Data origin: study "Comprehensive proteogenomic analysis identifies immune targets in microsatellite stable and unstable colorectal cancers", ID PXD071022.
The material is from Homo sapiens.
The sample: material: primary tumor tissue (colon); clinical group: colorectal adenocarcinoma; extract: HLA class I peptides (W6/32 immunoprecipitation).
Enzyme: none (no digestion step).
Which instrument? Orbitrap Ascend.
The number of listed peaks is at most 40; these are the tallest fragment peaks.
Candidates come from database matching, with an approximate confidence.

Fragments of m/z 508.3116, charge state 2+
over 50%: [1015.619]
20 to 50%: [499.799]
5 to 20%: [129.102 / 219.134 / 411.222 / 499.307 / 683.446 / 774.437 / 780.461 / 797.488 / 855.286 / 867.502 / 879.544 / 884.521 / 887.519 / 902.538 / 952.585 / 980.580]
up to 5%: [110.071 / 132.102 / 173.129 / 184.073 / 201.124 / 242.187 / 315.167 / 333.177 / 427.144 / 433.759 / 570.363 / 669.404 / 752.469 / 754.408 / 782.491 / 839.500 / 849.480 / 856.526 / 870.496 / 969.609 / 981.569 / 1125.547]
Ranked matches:
#1 KLKEALNSL (very strong)
Modifications: none
Formula: C45H82N12O14
Calculated monoisotopic mass: 1014.6073 Da
Error: +1.3 ppm
Bonds covered: 6 of 8
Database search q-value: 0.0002
Species: Homo sapiens
Stretches of unproven order: K3-A5
Labelled peaks: y1 132.102, y2-H2O 201.124, y2 219.134, b2 242.187, y3-H2O 315.167, y3 333.177, b8-H2O++ 433.759, p-H2O++ 499.307, p-NH3++ 499.799, b5 570.363, b6 683.446, y7 774.437, b7-NH3 780.461, b7 797.488, a8 856.526, b8-NH3 867.502, y8-NH3 870.496, b8 884.521, y8 887.519, p 1015.619